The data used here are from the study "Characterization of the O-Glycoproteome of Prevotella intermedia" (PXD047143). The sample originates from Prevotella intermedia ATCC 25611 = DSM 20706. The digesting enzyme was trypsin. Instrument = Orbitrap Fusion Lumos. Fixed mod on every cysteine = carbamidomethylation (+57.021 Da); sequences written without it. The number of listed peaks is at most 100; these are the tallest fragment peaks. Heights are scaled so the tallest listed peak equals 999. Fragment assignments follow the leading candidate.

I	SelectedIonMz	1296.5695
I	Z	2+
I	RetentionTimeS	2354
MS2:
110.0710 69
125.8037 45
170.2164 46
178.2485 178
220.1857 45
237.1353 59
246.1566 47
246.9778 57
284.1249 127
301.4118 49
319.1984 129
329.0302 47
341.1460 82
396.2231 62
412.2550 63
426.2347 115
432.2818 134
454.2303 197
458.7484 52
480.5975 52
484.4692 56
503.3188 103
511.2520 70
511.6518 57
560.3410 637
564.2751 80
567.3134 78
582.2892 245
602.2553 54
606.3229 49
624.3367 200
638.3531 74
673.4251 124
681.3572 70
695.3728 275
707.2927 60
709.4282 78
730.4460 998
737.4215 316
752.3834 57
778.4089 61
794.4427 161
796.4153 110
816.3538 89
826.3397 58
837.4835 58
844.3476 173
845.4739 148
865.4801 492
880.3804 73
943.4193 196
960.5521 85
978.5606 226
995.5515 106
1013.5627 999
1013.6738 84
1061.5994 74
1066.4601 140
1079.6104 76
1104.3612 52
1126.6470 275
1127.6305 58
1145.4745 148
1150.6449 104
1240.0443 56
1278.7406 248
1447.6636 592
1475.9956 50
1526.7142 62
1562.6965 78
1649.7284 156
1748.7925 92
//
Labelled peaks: y2+ +AR at 246.1566, y8+ at 880.3804, y9+ +W at 1066.4601, y13+ at 1447.6636, y14+ +D at 1562.6965, y15+ +S at 1649.7284, y16+ +V at 1748.7925, b6+ at 707.2927, b7+ +H at 844.3476, b8+ +V at 943.4193, b10+ +SD at 1145.4745, y15-H2O++ at 816.3538, b7-H2O+ at 826.3397, imm. H at 110.0710
Best hit: GVEEEYHVSDPNAVWGMESTEAR (90%)
Modifications: none
Elemental formula: C110H162N30O41S
Precursor error: +0.4 ppm
Bond coverage: 8 of 22
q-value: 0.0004